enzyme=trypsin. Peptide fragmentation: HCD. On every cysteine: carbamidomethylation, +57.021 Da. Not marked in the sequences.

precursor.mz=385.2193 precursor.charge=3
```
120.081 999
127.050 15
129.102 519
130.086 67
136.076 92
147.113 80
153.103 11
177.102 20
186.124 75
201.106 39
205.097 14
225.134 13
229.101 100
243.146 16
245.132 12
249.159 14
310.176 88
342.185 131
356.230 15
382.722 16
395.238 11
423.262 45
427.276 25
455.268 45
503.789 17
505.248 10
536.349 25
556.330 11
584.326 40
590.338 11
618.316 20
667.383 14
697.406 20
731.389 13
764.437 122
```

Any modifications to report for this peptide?
Modifications to report: none.

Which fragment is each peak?
147.113 = y1 +K; 310.176 = y2 +Y; 423.262 = y3 +I; 536.349 = y4 +I; 667.383 = y5 +M; 764.437 = y6 +P; 382.722 = y6(2+); 503.789 = y9(2+) +GGK; 205.097 = b2 +FG; 731.389 = b7; 129.102 = y1-18; 130.086 = y1-17; 177.102 = a2; 186.124 = int. GK; 201.106 = int. PM-28; 229.101 = int. PM; 243.146 = int. GGK; 245.132 = int. MI; 342.185 = int. PMI; 455.268 = int. PMII; 120.081 = imm F; 136.076 = imm Y

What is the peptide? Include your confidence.
FGGKPMIIYK (confidence 99%)

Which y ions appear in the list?
y1, y2, y3, y4, y5, y6 and y9.

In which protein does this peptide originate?
Gelsolin (GSN, P06396), residues 539 to 548.